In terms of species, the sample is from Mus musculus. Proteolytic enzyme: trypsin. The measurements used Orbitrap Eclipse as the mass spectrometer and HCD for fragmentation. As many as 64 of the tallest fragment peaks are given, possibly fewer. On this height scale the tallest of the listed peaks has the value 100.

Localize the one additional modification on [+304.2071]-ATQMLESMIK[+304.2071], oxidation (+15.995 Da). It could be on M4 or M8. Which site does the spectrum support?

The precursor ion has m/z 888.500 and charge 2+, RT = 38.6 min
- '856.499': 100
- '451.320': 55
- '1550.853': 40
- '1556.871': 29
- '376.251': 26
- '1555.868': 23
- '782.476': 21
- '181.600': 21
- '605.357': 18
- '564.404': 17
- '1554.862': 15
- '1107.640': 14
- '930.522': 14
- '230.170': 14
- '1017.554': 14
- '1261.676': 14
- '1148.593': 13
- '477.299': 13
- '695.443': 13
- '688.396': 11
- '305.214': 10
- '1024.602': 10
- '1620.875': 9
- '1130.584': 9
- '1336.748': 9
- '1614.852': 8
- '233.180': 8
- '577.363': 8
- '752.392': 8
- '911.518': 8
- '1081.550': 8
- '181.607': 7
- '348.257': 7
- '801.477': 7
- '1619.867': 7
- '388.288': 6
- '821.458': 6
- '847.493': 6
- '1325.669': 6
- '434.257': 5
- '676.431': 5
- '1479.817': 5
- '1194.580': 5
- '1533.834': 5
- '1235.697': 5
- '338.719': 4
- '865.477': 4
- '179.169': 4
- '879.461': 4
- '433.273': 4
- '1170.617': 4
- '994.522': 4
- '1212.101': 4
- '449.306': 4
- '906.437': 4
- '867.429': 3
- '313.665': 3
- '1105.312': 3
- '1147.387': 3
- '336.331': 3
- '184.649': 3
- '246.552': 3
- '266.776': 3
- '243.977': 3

The modification is assigned to M4: [+304.2071]-ATQM[+15.9949]LESMIK[+304.2071]. ion(s): y3 at 695.443, y4 at 782.476 and y6 at 1024.602 | fits: M4 | does not fit: M8.

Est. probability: 0.99
Labelled peaks: 451.320 -> y1; 564.404 -> y2; 695.443 -> y3; 782.476 -> y4; 911.518 -> y5; 1024.602 -> y6; 376.251 -> b1; 477.299 -> b2; 605.357 -> b3; 752.392 -> b4; 865.477 -> b5; 994.522 -> b6; 1081.550 -> b7; 1325.669 -> b9; 1107.640 -> y7-CH4SO; 1235.697 -> y8-CH4SO; 1336.748 -> y9-CH4SO; 688.396 -> b4-CH4SO; 801.477 -> b5-CH4SO; 930.522 -> b6-CH4SO; 1017.554 -> b7-CH4SO; 1148.593 -> b8-CH4SO; 1194.580 -> b8-H2O; 1261.676 -> b9-CH4SO; 348.257 -> a1; 449.306 -> a2; 577.363 -> a3; 856.499 -> p-CH4SO^2; 305.214 -> cleaved tag